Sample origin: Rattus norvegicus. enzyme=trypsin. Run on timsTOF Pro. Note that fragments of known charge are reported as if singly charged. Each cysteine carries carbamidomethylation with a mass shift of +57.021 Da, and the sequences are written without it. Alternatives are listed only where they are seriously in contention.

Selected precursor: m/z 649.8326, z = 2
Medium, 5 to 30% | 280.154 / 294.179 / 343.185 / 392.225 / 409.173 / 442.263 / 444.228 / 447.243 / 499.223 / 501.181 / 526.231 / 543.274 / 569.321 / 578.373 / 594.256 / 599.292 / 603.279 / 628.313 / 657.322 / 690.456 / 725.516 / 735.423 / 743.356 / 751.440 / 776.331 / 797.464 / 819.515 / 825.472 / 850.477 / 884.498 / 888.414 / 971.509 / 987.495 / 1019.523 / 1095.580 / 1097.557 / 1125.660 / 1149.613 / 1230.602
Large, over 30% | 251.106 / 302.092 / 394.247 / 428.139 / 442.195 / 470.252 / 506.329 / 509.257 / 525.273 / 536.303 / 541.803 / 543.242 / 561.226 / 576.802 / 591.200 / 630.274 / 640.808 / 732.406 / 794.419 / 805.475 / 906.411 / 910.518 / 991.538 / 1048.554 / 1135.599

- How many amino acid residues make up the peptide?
  Residues: 12.

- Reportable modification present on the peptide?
  No, there is none to report.

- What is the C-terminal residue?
  Residue: phenylalanine (F).

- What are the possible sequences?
  YSGEGDLAIVKF, probability 0.98

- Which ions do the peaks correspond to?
  294.18,y2
506.33,y4
591.20,b6-H2O
690.46,y6
805.48,y7
888.41,b9-H2O
906.41,b9
991.54,y9
1048.55,y10
1135.60,y11